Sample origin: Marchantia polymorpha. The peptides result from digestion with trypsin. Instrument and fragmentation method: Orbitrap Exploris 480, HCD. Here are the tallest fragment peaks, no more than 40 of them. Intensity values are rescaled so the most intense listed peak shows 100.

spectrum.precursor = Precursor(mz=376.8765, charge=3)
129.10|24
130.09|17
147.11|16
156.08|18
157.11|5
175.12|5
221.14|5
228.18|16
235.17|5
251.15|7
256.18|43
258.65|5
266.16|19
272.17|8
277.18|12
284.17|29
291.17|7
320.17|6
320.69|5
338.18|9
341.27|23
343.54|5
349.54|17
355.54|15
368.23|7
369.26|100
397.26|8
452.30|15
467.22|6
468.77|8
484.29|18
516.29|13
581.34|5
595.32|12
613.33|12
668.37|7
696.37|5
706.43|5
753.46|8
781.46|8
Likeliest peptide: RVLM(ox)ESIHK
Est. probability: 0.99
Other contenders: none found
PTMs: oxidation on M4 | Molecular formula: C48H85N15O14S | Calculated mass: 1127.6121 Da | Bond coverage: 7 of 8 | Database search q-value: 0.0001 | Protein: Ribosomal protein L19 (AXG93_1062s1260, A0A176W4P0) | Residues: 136-144 | Residues whose order the peaks leave open: R1-V2
Annotated peaks:
mz,ion
147.11,y1
284.17,y2
397.26,y3
484.29,y4
613.33,y5
256.18,b2
369.26,b3
516.29,b4
258.65,b4 2+
129.10,y1-H2O
130.09,y1-NH3
266.16,y2-H2O
595.32,y5-H2O
696.37,y6-CH4SO
452.30,b4-CH4SO
581.34,b5-CH4SO
668.37,b6-CH4SO
781.46,b7-CH4SO
228.18,a2
341.27,a3
355.54,p-CH4SO 3+
251.15,int(IH)
320.17,int(SIH-H2O)
338.18,int(SIH)
467.22,int(ESIH)